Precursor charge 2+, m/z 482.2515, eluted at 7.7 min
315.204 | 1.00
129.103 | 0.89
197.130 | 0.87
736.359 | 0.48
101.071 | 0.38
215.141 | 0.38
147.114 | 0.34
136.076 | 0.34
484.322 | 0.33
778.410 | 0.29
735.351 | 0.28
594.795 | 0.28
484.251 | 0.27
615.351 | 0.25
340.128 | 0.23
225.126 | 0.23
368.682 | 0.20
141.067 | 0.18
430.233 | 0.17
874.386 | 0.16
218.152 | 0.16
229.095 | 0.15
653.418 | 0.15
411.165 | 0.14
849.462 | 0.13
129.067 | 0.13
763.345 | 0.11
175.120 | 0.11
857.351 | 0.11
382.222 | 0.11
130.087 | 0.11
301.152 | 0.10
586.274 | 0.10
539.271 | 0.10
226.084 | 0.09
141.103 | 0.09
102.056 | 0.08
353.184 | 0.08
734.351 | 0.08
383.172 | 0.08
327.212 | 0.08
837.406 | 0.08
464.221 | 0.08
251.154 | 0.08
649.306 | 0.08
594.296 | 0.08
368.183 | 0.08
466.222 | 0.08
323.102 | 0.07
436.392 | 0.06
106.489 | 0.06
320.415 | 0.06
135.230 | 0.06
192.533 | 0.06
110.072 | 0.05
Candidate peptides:
1. NAYGKDPAK (99%)
Molecular formula: C42H66N12O14
Precursor error: +6.5 ppm
Share of listed intensity explained: 36%
Cleavages seen: 7 of 8
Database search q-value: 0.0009
From protein: Oligopeptide-binding protein AppA (DEACI_0156, A0A8S0X2W0)
Position in protein: 201-209
Precursor neutral mass: 962.488 Da
Residues whose order the peaks leave open: G4-K5
Fragment matches: 129.10 y1-H2O, 130.09 y1-NH3, 136.08 Y immonium, 147.11 y1, 218.15 y2, 301.15 internal-GKD, 315.20 y3, 430.23 y4, 464.22 internal-YGKD, 615.35 y6, 649.31 b6, 778.41 y7, 849.46 y8

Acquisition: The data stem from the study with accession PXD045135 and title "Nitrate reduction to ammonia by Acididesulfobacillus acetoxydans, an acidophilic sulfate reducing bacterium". The sample was sourced from Acididesulfobacillus acetoxydans. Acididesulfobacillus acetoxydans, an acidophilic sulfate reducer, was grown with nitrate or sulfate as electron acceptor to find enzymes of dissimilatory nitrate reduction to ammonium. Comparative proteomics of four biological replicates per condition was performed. Sample conditions: strain: DSM 29876; material: cells; medium: anoxic basal medium with glycerol and yeast extract; time: mid-exponential phase; treatment: sulfate as electron acceptor (20 mM sulfate). The peptides result from digestion with trypsin. Which instrument and fragmentation? Orbitrap Exploris 480 and HCD.